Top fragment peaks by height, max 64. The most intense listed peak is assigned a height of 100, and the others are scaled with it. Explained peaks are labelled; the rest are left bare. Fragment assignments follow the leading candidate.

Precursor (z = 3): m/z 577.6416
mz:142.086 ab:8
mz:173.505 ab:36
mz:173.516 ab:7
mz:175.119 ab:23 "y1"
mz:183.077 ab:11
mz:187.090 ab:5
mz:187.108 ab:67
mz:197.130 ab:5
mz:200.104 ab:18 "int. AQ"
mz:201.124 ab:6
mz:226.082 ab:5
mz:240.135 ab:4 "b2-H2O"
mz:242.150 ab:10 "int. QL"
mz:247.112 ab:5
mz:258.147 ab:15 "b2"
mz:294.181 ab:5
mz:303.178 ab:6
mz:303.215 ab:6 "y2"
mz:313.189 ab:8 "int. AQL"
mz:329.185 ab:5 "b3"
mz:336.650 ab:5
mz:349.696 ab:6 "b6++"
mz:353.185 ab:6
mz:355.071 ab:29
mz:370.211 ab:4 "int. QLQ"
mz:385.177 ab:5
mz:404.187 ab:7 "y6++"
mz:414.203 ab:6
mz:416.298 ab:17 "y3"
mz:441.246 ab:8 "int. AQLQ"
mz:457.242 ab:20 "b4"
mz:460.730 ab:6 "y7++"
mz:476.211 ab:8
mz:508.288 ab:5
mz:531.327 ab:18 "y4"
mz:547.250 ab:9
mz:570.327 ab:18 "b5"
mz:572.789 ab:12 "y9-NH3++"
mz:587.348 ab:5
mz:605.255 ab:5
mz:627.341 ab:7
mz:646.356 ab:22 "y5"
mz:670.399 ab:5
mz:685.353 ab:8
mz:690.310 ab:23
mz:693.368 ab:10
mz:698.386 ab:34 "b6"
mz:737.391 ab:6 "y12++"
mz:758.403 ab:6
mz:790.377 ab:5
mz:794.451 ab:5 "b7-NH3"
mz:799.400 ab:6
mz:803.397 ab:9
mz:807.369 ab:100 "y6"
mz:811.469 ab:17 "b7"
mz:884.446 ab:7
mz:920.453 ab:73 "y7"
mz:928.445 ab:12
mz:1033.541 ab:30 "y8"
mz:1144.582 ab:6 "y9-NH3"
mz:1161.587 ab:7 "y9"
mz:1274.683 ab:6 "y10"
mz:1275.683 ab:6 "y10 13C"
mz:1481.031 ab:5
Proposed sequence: AK(+58.01)AQLQILC(+58.01)DDLKR
Assignment confidence: favoured, 75%
Neutral mass: 1729.903 Da

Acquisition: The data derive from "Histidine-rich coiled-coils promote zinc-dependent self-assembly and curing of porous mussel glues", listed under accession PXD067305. organism=Mytilus edulis. For digestion, trypsin was used. Data were collected on Orbitrap Fusion.